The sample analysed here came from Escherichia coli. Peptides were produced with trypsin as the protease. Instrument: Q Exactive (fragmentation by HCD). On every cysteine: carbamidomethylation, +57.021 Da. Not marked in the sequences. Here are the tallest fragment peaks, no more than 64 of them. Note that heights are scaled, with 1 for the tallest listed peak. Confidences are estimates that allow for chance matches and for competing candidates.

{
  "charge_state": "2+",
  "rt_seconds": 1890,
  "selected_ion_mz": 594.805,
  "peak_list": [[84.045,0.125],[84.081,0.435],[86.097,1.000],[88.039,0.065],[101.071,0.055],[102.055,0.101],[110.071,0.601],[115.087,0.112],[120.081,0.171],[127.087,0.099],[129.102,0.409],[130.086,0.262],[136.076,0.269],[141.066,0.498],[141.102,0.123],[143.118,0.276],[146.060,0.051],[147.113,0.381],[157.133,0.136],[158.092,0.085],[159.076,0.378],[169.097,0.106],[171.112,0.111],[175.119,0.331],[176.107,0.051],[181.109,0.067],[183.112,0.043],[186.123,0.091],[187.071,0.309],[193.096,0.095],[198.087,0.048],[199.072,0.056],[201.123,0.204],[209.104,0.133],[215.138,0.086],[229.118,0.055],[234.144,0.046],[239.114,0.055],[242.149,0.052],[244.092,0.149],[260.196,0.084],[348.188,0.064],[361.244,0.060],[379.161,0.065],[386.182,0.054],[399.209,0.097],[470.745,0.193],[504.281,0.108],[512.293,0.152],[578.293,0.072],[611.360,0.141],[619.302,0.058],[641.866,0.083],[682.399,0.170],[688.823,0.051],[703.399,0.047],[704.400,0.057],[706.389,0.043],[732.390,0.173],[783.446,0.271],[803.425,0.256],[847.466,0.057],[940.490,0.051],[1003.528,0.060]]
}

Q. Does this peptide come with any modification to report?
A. Modifications to report: none.

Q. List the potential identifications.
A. FTHALDELSR, probability 0.99

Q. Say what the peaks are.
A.
  84.045 immonium E-H2O
  86.097 immonium L/I
  88.039 immonium D
  102.055 immonium E
  110.071 immonium H
  120.081 immonium F
  158.092 y1-NH3+
  175.119 y1+
  386.182 b3+
  470.745 y8++
  504.281 y4+
  619.302 y5+
  732.390 y6+
  803.425 y7+
  940.490 y8+
Probably mixed in: DAGYTAVISHR (2+), giving b2+ 187.071, b3+ 244.092, y3+ 399.209, y4+ 512.293, y5+ 611.360, y6+ 682.399, y7+ 783.446, y9+ 1003.528